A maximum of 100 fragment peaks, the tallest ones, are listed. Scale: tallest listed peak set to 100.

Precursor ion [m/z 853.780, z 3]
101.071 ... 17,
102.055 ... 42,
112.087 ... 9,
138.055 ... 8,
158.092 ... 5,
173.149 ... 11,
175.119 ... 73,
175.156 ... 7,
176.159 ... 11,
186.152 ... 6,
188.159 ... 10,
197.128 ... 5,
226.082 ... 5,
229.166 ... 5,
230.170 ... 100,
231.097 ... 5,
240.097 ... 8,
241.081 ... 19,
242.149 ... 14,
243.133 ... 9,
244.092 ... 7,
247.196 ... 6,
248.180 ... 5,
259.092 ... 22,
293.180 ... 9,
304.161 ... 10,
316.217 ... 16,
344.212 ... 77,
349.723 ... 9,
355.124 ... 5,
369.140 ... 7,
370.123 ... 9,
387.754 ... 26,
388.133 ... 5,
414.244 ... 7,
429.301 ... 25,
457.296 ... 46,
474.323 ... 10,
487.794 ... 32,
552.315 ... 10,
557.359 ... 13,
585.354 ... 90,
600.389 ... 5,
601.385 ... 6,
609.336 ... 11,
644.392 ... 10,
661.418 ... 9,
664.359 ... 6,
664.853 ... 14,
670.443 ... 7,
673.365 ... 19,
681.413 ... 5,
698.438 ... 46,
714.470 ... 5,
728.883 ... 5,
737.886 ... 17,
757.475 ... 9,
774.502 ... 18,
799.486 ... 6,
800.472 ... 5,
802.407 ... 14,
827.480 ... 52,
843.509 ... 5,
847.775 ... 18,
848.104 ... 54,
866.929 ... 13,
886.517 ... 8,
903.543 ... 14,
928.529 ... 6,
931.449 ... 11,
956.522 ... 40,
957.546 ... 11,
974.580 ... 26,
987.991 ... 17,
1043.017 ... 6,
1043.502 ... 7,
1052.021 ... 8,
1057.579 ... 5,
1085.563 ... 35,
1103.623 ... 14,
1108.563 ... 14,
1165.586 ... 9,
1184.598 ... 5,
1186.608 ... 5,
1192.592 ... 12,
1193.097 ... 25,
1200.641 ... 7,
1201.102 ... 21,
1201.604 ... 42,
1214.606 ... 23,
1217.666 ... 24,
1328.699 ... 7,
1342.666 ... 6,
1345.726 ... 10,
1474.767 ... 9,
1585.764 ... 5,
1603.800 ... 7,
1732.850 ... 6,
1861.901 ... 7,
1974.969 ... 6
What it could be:
1) [TMT6plex]-NLQLEEEEQNEAELK[TMT6plex]ER, probability 99%
Modified residues: a TMT 6/10/11-plex tag on the N-terminus and a TMT 6/10/11-plex tag on K15; Chemical formula: C102[13C]8H181N27[15N]2O40; Calculated mass: 2558.3230 Da; Source protein: NEDD8 ultimate buster 1 (Nub1, P54729); Protein positions: 169-185; Observed mass: 2558.318 Da
Fragment assignments:
  101.071 imm. Q
  102.055 imm. E
  112.087 imm. R-NH3
  158.092 y1-NH3
  175.119 y1
  226.082 internal NE-H2O
  230.170 cleaved tag
  231.097 internal EE-CO
  241.081 internal EE-H2O
  242.149 internal LQ
  243.133 internal LE
  244.092 internal NE
  259.092 internal EE
  304.161 y2
  316.217 a1
  344.212 b1
  370.123 internal EEE-H2O
  387.754 y4^2
  388.133 internal EEE
  429.301 a2
  457.296 b2
  487.794 y6^2
  552.315 y7^2
  557.359 a3
  585.354 b3
  600.389 internal ELK[TMT6plex]
  609.336 y8^2
  644.392 y3-NH3
  661.418 y3
  664.359 y9-H2O^2
  664.853 y9-NH3^2
  670.443 a4
  673.365 y9^2
  681.413 b4-NH3
  698.438 b4
  728.883 y10-H2O^2
  737.886 y10^2
  757.475 y4-NH3
  774.502 y4
  799.486 a5
  802.407 y11^2
  827.480 b5
  847.775 parent-H2O^3
  848.104 parent-NH3^3
  866.929 y12^2
  886.517 y5-NH3
  903.543 y5
  928.529 a6
  931.449 y13^2
  956.522 b6
  957.546 y6-NH3
  974.580 y6
  987.991 y14^2
  1043.017 y15-H2O^2
  1043.502 y15-NH3^2
  1052.021 y15^2
  1085.563 b7
  1103.623 y7
  1108.563 y16^2
  1184.598 b16-NH3^2
  1186.608 a8
  1200.641 y8-NH3
  1214.606 b8
  1217.666 y8
  1328.699 y9-NH3
  1342.666 b9
  1345.726 y9
  1474.767 y10
  1585.764 b11
  1603.800 y11
  1732.850 y12
  1861.901 y13
  1974.969 y14

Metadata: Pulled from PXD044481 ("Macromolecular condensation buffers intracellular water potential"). This sample is of Mus musculus origin. The sample: material: primary lung fibroblasts; tmt channels: control, hypoosmotic, hyperosmotic, low temperature, high temperature (duplicates) mixed in one run. Digestion was done with trypsin. Acquisition: HCD on Q Exactive.